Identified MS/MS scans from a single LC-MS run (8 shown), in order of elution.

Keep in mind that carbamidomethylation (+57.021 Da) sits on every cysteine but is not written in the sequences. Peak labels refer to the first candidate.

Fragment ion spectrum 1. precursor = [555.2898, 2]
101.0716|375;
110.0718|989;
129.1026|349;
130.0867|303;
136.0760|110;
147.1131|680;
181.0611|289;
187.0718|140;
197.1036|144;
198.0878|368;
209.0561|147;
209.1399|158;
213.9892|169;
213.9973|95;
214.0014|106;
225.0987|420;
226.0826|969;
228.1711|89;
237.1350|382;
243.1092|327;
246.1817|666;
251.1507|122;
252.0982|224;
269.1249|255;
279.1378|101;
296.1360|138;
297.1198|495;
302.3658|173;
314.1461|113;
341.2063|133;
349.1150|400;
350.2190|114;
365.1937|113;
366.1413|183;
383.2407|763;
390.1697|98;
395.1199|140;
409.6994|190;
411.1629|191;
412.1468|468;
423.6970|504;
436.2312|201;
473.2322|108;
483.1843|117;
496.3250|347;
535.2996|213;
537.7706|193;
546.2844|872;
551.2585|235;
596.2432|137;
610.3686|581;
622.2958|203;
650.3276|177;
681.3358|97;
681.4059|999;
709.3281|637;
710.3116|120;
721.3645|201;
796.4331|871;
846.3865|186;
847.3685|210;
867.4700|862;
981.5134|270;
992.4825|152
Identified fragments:
681.4059,y6
110.0718,immonium H
226.0826,b2-NH3
546.2844,parent-H2O++
796.4331,y7
867.4700,y8
383.2407,y3
147.1131,y1
246.1817,y2
709.3281,b7-H2O
610.3686,y5
423.6970,b8-H2O++
297.1198,b3-NH3
412.1468,b4-NH3
225.0987,b2-H2O
237.1350,internal HV
101.0716,a1
129.1026,y1-H2O
496.3250,y4
243.1092,b2
130.0867,y1-NH3
981.5134,y9
847.3685,b8-NH3
436.2312,internal ANLH
411.1629,b4-H2O
846.3865,b8-H2O
209.1399,internal HV-CO
187.0718,internal AD
296.1360,b3-H2O
596.2432,b6-H2O
341.2063,y6++
251.1507,internal LH
710.3116,b7-NH3
483.1843,b5-NH3
350.2190,internal LHV
314.1461,b3
365.1937,internal NLH
473.2322,b9-H2O++
228.1711,y2-H2O
Sequence: QNADANLHVK (confident, 99%)
Mass error: +2.3 ppm | Cleavages seen: 9 of 9 | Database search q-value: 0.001

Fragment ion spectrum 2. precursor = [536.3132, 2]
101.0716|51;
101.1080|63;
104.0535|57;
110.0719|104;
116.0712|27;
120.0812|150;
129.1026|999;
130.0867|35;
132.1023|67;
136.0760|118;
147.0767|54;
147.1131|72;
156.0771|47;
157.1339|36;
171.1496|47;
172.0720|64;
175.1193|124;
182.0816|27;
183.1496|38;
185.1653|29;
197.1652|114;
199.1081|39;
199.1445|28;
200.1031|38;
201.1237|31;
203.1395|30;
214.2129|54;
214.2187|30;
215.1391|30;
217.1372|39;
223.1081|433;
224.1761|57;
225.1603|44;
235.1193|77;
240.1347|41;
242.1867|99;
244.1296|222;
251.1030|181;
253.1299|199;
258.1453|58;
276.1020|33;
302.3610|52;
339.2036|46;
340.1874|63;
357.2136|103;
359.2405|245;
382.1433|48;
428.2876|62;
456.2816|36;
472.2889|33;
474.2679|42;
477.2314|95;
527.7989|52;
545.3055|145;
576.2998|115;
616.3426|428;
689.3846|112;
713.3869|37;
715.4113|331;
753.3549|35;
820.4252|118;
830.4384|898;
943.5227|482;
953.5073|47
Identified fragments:
830.4384,y8
943.5227,y9
616.3426,y6
715.4113,y7
359.2405,y3
545.3055,y5
175.1193,y1
357.2136,b3
242.1867,b2
101.1080,a1
340.1874,b3-NH3
428.2876,a4
224.1761,b2-H2O
527.7989,parent-NH3++
339.2036,b3-H2O
225.1603,b2-NH3
474.2679,y4
713.3869,b7
456.2816,b4
Sequence: KLDVAADALR (confident, 99%)
Mass error: +3.2 ppm | Cleavages seen: 8 of 9 | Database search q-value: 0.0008

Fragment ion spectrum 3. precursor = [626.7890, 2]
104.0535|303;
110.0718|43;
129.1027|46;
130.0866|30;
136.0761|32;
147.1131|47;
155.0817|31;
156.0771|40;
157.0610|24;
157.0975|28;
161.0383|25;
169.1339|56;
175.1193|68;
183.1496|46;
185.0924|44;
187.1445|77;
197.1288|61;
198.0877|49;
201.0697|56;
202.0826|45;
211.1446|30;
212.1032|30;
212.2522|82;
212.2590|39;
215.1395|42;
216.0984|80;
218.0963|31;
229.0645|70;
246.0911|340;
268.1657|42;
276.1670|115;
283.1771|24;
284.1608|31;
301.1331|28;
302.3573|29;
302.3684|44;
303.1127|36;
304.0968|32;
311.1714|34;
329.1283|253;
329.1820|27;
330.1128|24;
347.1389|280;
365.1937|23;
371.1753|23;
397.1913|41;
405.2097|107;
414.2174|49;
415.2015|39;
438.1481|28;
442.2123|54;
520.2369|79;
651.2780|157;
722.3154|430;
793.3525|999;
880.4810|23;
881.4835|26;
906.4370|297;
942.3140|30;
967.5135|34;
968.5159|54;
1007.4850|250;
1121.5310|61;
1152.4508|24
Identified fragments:
793.3525,y7
722.3154,y6
246.0911,b2
104.0535,immonium M
906.4370,y8
347.1389,b3
329.1283,b3-H2O
1007.4850,y9
651.2780,y5
276.1670,y2
405.2097,y3
216.0984,internal NT
520.2369,y4
187.1445,internal TI-CO
229.0645,b2-NH3
175.1193,y1
1121.5310,y10
197.1288,internal TI-H2O
442.2123,b4-H2O
198.0877,internal NT-H2O
215.1395,internal TI
311.1714,internal NTI-H2O
218.0963,a2
329.1820,internal NTI
330.1128,b3-NH3
Sequence: MNTIAAMDETR (confident, 99%)
Mass error: +3.7 ppm | Cleavages seen: 10 of 10 | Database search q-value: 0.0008

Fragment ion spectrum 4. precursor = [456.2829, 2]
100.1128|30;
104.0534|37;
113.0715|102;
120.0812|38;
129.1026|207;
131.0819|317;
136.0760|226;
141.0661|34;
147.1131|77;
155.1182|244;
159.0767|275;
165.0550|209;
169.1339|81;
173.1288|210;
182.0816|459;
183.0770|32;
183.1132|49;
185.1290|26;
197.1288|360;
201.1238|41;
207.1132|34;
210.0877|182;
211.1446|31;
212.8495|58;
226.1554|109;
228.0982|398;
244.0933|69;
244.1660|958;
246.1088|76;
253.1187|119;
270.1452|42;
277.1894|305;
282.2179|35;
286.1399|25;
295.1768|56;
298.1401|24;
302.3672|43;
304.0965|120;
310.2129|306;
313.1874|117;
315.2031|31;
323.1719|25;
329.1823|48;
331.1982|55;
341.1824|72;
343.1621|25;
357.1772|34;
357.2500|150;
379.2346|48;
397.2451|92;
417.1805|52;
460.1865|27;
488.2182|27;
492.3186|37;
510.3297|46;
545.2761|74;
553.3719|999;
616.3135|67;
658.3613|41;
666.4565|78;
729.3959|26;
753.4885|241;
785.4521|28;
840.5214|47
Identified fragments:
553.3719,y5
244.1660,y2
228.0982,b3-H2O
197.1288,internal PV
131.0819,a2
310.2129,internal IPV
277.1894,y5++
159.0767,b2
753.4885,y7
173.1288,internal SI-CO
129.1026,y1-H2O
357.2500,y3
226.1554,y2-H2O
397.2451,internal SIPV
169.1339,internal PV-CO
666.4565,y6
147.1131,y1
246.1088,b3
341.1824,b4-H2O
183.1132,internal SI-H2O
840.5214,y8
201.1238,internal SI
141.0661,b2-H2O
211.1446,internal IP
Sequence: ASSIPVIPK (confident, 99%)
Mass error: +2.7 ppm | Cleavages seen: 7 of 8 | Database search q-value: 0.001

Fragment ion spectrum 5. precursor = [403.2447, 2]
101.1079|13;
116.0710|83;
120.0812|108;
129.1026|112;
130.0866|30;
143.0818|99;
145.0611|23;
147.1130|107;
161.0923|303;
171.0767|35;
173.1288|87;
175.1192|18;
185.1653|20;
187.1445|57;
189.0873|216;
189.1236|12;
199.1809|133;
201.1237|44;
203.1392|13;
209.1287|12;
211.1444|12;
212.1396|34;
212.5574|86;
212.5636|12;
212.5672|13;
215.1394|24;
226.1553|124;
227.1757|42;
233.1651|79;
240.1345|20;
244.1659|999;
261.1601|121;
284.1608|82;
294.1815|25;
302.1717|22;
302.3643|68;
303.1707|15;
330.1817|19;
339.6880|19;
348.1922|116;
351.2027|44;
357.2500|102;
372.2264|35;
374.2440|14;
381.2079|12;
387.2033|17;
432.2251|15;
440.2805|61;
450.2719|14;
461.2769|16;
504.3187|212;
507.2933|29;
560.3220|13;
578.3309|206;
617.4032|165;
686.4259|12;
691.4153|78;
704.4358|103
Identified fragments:
244.1659,y2
161.0923,a2
189.0873,b2
504.3187,y4
617.4032,y5
226.1553,y2-H2O
261.1601,internal IF
348.1922,internal SIF
129.1026,y1-H2O
120.0812,immonium F
147.1130,y1
704.4358,y6
357.2500,y3
173.1288,internal SI-CO
284.1608,b3-H2O
233.1651,internal IF-CO
201.1237,internal SI
171.0767,b2-H2O
130.0866,y1-NH3
302.1717,b3
330.1817,internal SIF-H2O
461.2769,internal SIFI
374.2440,internal IFI
101.1079,immonium K
686.4259,y6-H2O
211.1444,internal IP
Sequence: TSIFIPK (confident, 99%)
Mass error: +0.4 ppm | Cleavages seen: 6 of 6 | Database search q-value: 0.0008

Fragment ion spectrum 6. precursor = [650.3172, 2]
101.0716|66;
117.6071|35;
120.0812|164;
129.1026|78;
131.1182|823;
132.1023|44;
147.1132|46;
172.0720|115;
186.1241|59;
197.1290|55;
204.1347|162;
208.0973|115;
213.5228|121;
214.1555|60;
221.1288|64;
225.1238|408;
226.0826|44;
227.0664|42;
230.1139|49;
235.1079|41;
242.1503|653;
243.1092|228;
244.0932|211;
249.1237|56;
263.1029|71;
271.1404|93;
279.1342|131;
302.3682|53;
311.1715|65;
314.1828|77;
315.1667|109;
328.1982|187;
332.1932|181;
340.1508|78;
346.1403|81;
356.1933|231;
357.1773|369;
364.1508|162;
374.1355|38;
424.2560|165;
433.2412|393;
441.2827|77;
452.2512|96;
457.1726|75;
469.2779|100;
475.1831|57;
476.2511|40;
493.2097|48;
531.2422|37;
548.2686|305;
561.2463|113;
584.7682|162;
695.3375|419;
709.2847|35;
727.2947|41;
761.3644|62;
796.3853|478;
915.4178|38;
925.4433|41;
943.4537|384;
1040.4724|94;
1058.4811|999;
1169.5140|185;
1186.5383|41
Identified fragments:
1058.4811,y9
242.1503,b2
796.3853,y7
695.3375,y6
225.1238,b2-NH3
433.2412,y4
943.4537,y8
357.1773,b3
548.2686,y5
244.0932,internal QD
1169.5140,y10-NH3
332.1932,y3
120.0812,immonium F
204.1347,y2
364.1508,internal DFT
584.7682,y10-H2O++
315.1667,y3-NH3
1040.4724,y9-H2O
346.1403,internal DFT-H2O
129.1026,y1-H2O
340.1508,b3-NH3
314.1828,y3-H2O
263.1029,internal DF
101.0716,immonium Q
221.1288,internal FT-CO
214.1555,a2
186.1241,y2-H2O
249.1237,internal FT
230.1139,internal TQ
147.1132,y1
235.1079,internal DF-CO
1186.5383,y10
925.4433,y8-H2O
531.2422,y5-NH3
Sequence: LQDFTFDTQGK (confident, 99%)
Mass error: +4.3 ppm | Cleavages seen: 10 of 10 | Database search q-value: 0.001

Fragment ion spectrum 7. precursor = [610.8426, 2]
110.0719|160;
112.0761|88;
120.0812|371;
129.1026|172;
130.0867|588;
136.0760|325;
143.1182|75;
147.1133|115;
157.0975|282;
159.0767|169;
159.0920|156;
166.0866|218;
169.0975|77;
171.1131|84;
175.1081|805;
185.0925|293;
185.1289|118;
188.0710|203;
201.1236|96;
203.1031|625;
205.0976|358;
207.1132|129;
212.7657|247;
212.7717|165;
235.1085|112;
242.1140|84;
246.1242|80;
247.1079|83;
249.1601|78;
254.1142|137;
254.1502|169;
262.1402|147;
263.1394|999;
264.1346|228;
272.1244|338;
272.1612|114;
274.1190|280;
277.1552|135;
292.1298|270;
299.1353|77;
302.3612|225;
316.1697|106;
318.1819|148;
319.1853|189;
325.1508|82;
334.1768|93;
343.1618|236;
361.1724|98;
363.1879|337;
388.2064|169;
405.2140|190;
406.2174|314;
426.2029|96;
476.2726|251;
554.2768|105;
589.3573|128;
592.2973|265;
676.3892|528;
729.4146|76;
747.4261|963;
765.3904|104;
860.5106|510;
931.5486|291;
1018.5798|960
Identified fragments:
747.4261,y7
1018.5798,y10
175.1081,a2
203.1031,b2
130.0867,y1-NH3
676.3892,y6
860.5106,y8
272.1244,b3-H2O
363.1879,y3
185.0925,b2-H2O
931.5486,y9
476.2726,y4
343.1618,b4-H2O
129.1026,y1-H2O
159.0767,internal SA
254.1502,internal SAL-H2O
262.1402,y2
589.3573,y5
185.1289,internal AL
147.1133,y1
272.1612,internal SAL
361.1724,b4
201.1236,internal SL
729.4146,y7-H2O
Sequence: TTSALASLLTDK (confident, 99%)
Mass error: +3.8 ppm | Cleavages seen: 10 of 11 | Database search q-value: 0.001

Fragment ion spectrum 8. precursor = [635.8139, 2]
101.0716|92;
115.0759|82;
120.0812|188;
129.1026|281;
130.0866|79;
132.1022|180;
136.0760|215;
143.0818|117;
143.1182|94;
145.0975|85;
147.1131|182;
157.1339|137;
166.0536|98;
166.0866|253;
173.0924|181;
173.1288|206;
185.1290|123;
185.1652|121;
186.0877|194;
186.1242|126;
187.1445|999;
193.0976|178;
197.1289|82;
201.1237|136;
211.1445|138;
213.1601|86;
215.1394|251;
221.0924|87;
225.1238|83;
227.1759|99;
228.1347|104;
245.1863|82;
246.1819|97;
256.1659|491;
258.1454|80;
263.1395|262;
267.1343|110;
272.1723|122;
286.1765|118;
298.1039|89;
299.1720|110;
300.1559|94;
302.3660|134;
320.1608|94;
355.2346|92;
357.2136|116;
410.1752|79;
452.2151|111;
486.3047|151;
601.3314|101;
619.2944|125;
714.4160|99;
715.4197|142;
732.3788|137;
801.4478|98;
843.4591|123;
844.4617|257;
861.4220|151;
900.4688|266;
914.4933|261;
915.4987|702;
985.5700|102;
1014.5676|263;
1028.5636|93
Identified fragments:
129.1026,y1-H2O
147.1131,y1
861.4220,y7
732.3788,y6
619.2944,y5
101.0716,immonium Q
225.1238,b2
197.1289,a2
258.1454,y2-H2O
130.0866,y1-NH3
Sequence: (pyro)-QLGQELDDIEK (probable, 90%)
Mass error: +3.4 ppm | Cleavages seen: 5 of 10 | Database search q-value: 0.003

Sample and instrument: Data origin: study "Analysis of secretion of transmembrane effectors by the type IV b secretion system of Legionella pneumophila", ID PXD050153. The material is from Legionella pneumophila. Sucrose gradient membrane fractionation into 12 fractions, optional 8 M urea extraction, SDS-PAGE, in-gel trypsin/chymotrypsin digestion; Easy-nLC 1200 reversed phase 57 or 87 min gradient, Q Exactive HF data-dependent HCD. Protease used: trypsin. Precursors were fragmented using HCD.